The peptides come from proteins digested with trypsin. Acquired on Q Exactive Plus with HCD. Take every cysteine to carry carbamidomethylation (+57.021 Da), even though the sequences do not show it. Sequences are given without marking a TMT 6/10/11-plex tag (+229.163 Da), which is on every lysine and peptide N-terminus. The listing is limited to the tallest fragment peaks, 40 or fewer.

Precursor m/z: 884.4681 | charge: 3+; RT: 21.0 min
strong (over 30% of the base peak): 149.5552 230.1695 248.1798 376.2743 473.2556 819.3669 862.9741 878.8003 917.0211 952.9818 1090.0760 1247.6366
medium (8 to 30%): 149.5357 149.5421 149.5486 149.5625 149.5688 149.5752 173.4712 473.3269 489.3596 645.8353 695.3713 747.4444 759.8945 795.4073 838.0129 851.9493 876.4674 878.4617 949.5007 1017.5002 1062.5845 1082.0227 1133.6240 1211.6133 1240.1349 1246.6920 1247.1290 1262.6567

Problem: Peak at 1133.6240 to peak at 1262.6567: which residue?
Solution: The gap is 129.0327, which matches glutamate (E), residue mass 129.0426.

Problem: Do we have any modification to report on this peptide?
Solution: Yes, the peptide has deamidation on N7.

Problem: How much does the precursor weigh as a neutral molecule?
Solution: 2650.382 Da, the result of (m/z minus 1.00728) times 3.

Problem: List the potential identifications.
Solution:
- AGDSSGN[Deamidated]GGKVEALSDEELK, near certain, 98%

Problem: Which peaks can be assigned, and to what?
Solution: y1 376.2743, y2 489.3596, y4 747.4444, y6 949.5007, y7 1062.5845, y8 1133.6240, y9 1262.6567, y13++ 917.0211, y17++ 1090.0760, b3 473.2556, b7 819.3669, b10++ 645.8353, b11++ 695.3713, b12++ 759.8945, b13++ 795.4073, b14++ 851.9493, b16++ 952.9818, b17++ 1017.5002, b18++ 1082.0227, precursor-H2O+++ 878.4617, precursor-NH3+++ 878.8003, cleaved tag 230.1695

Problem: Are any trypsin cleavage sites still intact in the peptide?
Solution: 1, C-terminal to K10.

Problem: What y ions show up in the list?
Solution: y1, y2, y4, y6, y7, y8, y9, y13 and y17.

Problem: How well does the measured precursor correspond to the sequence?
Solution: The computed m/z is 884.4708; the error is therefore -3.1 ppm.

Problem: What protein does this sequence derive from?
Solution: Endoplasmic reticulum lectin (CTHT_0000800, G0RYW4, Chaetomium thermophilum), residues 437 to 456.